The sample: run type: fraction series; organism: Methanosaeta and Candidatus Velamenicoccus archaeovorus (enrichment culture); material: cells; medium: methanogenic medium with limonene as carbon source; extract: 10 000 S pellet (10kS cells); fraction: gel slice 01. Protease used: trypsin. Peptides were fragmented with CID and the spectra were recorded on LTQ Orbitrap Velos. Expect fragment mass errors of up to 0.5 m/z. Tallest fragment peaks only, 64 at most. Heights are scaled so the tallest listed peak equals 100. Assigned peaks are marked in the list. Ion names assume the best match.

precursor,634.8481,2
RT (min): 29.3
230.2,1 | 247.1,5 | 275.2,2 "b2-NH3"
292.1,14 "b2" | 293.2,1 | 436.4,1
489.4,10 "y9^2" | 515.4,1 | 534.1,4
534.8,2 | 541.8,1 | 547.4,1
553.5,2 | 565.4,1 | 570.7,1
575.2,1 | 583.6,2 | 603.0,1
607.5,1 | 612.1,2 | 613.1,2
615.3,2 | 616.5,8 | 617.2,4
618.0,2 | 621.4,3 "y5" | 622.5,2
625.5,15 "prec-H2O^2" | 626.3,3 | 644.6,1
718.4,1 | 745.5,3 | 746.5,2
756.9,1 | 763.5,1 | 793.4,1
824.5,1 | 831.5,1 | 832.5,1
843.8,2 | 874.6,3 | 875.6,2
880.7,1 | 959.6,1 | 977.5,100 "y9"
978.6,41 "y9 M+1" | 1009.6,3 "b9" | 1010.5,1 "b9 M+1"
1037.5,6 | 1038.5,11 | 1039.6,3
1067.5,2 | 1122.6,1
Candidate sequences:
* YKPSGDYVVIK [very high]
Chemical formula: C60H93N13O17; Calculated monoisotopic mass: 1267.6812 Da; Intensity explained: 66%; Measured neutral mass: 1267.682 Da